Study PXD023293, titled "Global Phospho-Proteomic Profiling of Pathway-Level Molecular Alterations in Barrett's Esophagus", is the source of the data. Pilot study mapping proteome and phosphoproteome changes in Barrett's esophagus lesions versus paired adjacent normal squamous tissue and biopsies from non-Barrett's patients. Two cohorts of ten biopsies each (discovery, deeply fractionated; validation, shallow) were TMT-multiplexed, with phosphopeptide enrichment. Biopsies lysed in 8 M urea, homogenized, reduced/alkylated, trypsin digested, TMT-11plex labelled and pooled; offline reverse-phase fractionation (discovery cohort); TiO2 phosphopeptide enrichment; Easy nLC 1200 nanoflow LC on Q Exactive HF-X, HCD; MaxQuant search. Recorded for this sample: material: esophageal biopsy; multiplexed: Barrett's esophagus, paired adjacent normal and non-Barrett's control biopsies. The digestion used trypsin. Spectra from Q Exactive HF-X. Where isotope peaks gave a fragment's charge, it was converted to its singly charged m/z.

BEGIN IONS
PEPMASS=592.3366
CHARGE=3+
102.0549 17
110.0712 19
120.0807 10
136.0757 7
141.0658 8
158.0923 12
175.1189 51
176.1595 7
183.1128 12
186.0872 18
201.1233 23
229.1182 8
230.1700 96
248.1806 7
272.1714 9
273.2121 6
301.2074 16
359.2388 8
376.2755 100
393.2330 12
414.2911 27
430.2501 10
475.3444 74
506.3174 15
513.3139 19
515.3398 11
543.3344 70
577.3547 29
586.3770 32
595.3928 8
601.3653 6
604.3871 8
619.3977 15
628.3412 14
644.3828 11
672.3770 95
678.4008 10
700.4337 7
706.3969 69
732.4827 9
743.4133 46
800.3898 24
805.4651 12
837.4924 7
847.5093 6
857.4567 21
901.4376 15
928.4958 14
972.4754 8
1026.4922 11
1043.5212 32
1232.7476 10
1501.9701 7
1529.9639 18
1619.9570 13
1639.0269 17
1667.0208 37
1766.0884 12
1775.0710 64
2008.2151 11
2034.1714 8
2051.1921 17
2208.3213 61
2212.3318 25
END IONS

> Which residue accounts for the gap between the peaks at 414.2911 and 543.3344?
The peaks are 129.0433 apart, matching glutamate (E) with residue mass 129.0426.

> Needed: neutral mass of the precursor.
The neutral mass is 1773.988 Da, from (m/z − 1.00728) × 3.

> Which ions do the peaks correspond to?
376.2755	y1 +K(tmt)
577.3547	y3 +NS
805.4651	y5 +LD
414.2911	b2 +(tmt)-IA
543.3344	b3 +E
672.3770	b4 +E
743.4133	b5 +A
515.3398	a3
644.3828	a4
102.0549	imm(E)
230.1700	intact tag

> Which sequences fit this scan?
(tmt)-IAEEALGGLDNSK(tmt) 98%

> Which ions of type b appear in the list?
b2, b3, b4 and b5.

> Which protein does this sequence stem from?
Zinc finger and SCAN domain-containing protein 30 (ZSCAN30, Q86W11), residues 224 to 236.